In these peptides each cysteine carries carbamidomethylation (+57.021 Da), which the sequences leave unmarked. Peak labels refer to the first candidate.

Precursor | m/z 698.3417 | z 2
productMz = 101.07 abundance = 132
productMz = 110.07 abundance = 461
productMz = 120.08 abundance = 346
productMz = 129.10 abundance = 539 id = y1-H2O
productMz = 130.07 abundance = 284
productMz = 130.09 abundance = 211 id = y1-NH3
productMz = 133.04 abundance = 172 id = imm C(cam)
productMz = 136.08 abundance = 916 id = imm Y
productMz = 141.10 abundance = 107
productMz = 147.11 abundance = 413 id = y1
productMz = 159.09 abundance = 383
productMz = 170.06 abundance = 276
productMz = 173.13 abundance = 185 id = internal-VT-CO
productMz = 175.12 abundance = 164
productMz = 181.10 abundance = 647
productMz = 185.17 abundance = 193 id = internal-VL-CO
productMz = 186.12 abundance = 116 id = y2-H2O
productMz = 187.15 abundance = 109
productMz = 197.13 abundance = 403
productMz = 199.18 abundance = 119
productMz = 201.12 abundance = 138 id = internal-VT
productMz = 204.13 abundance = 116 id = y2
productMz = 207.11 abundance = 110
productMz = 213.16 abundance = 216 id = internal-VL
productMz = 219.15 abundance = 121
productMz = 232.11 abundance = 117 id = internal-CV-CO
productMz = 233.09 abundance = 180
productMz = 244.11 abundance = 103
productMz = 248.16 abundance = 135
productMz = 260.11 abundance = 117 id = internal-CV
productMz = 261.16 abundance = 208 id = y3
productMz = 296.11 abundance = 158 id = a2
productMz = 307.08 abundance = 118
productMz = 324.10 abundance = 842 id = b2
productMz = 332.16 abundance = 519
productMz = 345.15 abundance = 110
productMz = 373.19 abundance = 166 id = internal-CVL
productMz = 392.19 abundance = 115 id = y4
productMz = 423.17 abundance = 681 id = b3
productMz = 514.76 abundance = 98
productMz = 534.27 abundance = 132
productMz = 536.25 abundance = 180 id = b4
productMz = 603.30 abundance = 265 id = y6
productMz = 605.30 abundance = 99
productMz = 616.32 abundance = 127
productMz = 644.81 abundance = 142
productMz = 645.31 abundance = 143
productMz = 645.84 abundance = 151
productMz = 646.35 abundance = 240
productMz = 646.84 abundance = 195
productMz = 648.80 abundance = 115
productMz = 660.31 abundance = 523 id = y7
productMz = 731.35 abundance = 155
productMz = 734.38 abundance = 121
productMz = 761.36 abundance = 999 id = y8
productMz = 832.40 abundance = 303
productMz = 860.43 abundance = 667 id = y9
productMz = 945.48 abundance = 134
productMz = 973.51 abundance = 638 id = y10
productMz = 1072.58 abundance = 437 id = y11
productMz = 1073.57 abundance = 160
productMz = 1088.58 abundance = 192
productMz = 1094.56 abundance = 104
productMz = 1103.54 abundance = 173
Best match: YCVLVTGPNMGGK
How sure: very high
Alternative assignments: none
Calculated mass: 1394.6686 Da
Precursor error: +0.1 ppm
Share of listed intensity explained: 55%
Bond coverage: 10 of 12
Protein: DNA mismatch repair protein Msh6 (MSH6, P52701)
Neutral mass: 1394.669 Da
Residues whose order the peaks leave open: Y1-C2, P8-N9

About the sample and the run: The sample was prepared from Homo sapiens. The fragments were produced by HCD.